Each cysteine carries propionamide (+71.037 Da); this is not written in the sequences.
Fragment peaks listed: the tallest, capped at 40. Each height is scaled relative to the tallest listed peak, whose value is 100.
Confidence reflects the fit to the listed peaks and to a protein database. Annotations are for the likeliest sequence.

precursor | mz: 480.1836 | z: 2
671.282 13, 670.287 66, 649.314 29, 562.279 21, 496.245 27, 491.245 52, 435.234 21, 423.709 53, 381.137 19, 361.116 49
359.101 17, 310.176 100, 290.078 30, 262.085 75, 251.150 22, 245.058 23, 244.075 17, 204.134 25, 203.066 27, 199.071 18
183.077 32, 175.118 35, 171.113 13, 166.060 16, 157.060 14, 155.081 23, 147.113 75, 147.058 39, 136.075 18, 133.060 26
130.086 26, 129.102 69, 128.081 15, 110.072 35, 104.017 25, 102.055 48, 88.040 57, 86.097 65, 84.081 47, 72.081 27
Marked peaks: {"y2": 310.176, "a2": 262.085, "y1": 147.113, "y1-H2O": 129.102, "y5": 670.287, "a1": 88.040, "int(CAD)": 361.116, "imm K-NH3": 84.081, "b2": 290.078, "y4": 496.245, "y1-NH3": 130.086, "imm Y": 136.075}
Candidates, best first:
* DCCADYK (confidence 95%)
Monoisotopic mass: 958.3525 Da
Precursor mass error: +0.2 ppm
Matched intensity: 45%
Backbone bonds with an ion: 4 of 6
Stretches of unproven order: D1-C2, A4-D5

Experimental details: Species of origin: Bos taurus. Conditions of this sample: strain: German Holstein; material: kidney cortex and medulla; medium: total mixed ration, 15% crude protein. The peptides come from proteins digested with trypsin. The instrument was Q Exactive HF.